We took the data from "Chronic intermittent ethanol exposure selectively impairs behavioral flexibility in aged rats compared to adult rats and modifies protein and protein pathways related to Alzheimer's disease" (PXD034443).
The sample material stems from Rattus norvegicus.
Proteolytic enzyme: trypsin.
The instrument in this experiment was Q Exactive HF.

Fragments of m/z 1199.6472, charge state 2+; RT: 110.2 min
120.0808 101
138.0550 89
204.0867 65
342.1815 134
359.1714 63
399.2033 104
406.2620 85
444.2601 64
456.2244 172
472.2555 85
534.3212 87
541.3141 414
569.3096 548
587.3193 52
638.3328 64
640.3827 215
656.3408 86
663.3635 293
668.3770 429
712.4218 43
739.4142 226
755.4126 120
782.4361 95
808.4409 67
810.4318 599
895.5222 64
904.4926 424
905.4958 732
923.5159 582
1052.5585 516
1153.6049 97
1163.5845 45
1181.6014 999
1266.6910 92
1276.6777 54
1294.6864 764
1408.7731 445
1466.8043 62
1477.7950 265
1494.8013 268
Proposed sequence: [TMTpro]-TQEFIEELLSPPFGGLVAF
Match confidence: 99%
Monoisotopic mass: 2397.2793 Da; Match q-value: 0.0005; Protein: Vacuolar protein sorting-associated protein 52 homolog (Vps52, O55166); Position in protein: 597-615; Protein's organism: Rattus norvegicus; Precursor neutral mass: 2397.280 Da; Order taken from the database: L9-S10, P11-F19
Marked peaks:
120.0808 101 imm. F
138.0550 89 unknown
204.0867 65 unknown
342.1815 134 internal PPF
359.1714 63 internal PFGG
399.2033 104 internal PPFG
406.2620 85 b1
444.2601 64 unknown
456.2244 172 internal PPFGG
472.2555 85 internal PFGGL
534.3212 87 b2
541.3141 414 unknown
569.3096 548 internal PPFGGL
587.3193 52 unknown
638.3328 64 unknown
640.3827 215 unknown
656.3408 86 unknown
663.3635 293 b3
668.3770 429 unknown
712.4218 43 unknown
739.4142 226 unknown
755.4126 120 unknown
782.4361 95 a4
808.4409 67 unknown
810.4318 599 b4
895.5222 64 a5
904.4926 424 y9
905.4958 732 unknown
923.5159 582 b5
1052.5585 516 b6
1153.6049 97 a7
1163.5845 45 b7-H2O
1181.6014 999 b7
1266.6910 92 a8
1276.6777 54 b8-H2O
1294.6864 764 b8
1408.7731 445 unknown
1466.8043 62 a10
1477.7950 265 unknown
1494.8013 268 b10